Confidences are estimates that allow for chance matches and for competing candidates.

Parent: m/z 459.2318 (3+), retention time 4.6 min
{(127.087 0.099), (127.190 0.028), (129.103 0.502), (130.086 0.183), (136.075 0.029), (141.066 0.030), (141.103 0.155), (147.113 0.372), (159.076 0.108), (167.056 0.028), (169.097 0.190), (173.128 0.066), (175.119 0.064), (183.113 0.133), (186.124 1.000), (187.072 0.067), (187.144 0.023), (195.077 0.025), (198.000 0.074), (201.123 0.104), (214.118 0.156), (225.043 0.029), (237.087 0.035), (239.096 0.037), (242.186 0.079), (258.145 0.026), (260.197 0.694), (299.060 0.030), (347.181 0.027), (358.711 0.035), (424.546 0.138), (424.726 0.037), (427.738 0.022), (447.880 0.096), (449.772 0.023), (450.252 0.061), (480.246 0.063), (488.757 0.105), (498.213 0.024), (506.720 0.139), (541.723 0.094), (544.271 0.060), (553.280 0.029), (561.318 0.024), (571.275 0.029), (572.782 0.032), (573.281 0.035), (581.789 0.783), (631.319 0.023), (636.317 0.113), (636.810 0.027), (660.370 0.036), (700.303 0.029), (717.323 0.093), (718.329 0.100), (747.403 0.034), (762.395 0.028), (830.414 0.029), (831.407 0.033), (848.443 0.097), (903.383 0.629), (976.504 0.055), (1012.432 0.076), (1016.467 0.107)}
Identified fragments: y1-H2O at 129.103, y1-NH3 at 130.086, y1 at 147.113, int(GE-CO) at 159.076, a2 at 186.124, int(GE) at 187.072, b2 at 214.118, y2-H2O at 242.186, y2 at 260.197, y7^2 at 424.726, y8-NH3^2 at 480.246, y8^2 at 488.757, y9-H2O^2 at 544.271, y9^2 at 553.280, y10-H2O^2 at 572.782, y10-NH3^2 at 573.281, y10^2 at 581.789, y11^2 at 631.319, y5 at 660.370, y6 at 747.403, y7-NH3 at 831.407, y7 at 848.443, y8 at 976.504
Best match: NVGEQTSREDLK
P(correct): 0.99
Other possibilities: none in contention
Mods: none; Calculated mass: 1374.6739 Da; Precursor error: -0.3 ppm; Matched intensity: 59%; Taxon: Stylophora pistillata; Neutral mass: 1374.674 Da

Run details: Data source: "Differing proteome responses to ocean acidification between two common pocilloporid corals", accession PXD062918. Sample from Stylophora pistillata. The study asks how two pocilloporid corals, Stylophora pistillata and Pocillopora damicornis, adjust their proteomes to ocean acidification. Colonies were kept for about two months in seawater at control (~480 ppm), moderate (~940 ppm) or high (~2800 ppm) pCO2, and whole-body tissue was analysed by label-free quantitative proteomics with three or more replicates per species and treatment. Sample details: material: whole body tissue; treatment: seawater pCO2 ~480 ppm (control); time: 62 days; medium: seawater at 28 C; method: Q Exactive HF, label-free. The proteins had been digested by trypsin. Tandem mass spectra were obtained by HCD.